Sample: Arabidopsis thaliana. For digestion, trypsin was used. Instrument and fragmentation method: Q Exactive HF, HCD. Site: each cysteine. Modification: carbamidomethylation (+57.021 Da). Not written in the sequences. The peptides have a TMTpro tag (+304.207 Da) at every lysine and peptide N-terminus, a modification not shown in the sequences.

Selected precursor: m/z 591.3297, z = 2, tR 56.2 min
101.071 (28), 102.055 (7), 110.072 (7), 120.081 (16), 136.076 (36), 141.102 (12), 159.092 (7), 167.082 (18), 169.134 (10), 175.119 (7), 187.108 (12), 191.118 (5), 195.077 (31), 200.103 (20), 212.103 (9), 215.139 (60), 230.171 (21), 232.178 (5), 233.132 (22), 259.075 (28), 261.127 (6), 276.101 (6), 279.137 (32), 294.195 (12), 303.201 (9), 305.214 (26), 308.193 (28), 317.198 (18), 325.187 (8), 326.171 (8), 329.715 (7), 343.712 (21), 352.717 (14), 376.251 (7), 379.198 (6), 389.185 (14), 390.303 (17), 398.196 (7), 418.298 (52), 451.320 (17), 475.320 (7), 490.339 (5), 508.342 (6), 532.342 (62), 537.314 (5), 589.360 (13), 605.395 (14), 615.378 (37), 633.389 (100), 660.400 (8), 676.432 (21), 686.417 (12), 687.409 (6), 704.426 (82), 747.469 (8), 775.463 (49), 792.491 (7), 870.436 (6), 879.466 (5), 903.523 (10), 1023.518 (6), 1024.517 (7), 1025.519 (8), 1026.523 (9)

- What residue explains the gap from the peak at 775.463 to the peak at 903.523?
  Gap of 128.060 observed, consistent with residue mass 128.059 for glutamine (Q).

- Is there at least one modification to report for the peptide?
  Yes. Modification entry: oxidation on M7.

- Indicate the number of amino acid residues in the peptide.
  8 residues long.

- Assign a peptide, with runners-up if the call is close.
  1) LNTAAQM[Oxidation]L | very high

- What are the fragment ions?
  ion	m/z
immonium Q	101.071
internal-AQ	200.103
y2-CH4SO+	215.139
y2-H2O+	261.127
internal-QM[Oxidation]	276.101
y2+	279.137
cleaved tag	305.214
y3-H2O+	389.185
a1+	390.303
b1+	418.298
b2+	532.342
a3+	605.395
b3-H2O+	615.378
b3+	633.389
a4+	676.432
b4-H2O+	686.417
b4+	704.426
a5+	747.469
b5+	775.463
b6+	903.523